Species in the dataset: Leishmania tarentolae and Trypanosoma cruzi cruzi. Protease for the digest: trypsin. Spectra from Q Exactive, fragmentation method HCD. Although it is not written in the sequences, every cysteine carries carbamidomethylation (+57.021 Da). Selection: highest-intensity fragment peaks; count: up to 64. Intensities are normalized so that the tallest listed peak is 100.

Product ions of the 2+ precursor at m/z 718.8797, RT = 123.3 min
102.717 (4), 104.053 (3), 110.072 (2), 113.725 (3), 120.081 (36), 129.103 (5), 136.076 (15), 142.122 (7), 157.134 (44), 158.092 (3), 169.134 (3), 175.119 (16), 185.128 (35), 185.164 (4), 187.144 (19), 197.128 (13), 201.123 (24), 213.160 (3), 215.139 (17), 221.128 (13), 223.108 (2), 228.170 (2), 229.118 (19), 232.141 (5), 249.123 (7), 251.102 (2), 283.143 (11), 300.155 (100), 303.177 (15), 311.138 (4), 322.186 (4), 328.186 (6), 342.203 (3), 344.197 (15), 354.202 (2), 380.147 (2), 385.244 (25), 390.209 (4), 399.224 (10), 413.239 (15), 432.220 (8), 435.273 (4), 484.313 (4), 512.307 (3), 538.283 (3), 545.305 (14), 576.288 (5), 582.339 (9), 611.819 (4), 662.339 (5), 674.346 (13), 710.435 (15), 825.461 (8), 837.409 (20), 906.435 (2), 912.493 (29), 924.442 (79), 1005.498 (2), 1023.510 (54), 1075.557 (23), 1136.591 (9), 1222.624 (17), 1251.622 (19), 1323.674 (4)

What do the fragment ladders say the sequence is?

Neutral precursor mass: 1435.745 Da, from m/z 718.8797 at charge 2+.

y fragments, read from the C-terminus, starting with one water and one proton (19.018):
y1 175.119: +156.101 = R
y2 322.186: +147.067 = F
y3 435.273: +113.087 = L/I
y4 582.339: +147.066 = F
y5 710.435: +128.096 = K
y6 825.461: +115.026 = D
y7 912.493: +87.032 = S
y8 1075.557: +163.064 = Y
y9 1222.624: +147.067 = F
y10 1323.674: +101.050 = T
Delta (MH+ - last y): 113.08 = L/I

Calculated mass 1435.750 Da; matched peptide ITFYSDKFLFR. These steps cannot tell L from I.

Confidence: confident
Annotated peaks: 175.12: y1; 322.19: y2; 435.27: y3; 582.34: y4; 710.44: y5; 825.46: y6; 413.24: y6++; 912.49: y7; 1075.56: y8; 538.28: y8++; 1222.62: y9; 611.82: y9++; 1323.67: y10; 662.34: y10++; 215.14: b2; 158.09: y1-NH3; 197.13: b2-H2O; 344.20: b3-H2O; 837.41: b7-H2O; 187.14: a2; 120.08: imm. F; 136.08: imm. Y
Probable co-eluting peptide: ALDIVSYELEAGR/2 at m/z 718.38, with 185.13: b2; 232.14: y2; 300.16: b3; 303.18: y3; 432.22: y4; 512.31: b5; 545.31: y5; 674.35: y6; 924.44: y8; 1023.51: y9; 1136.59: y10; 1251.62: y11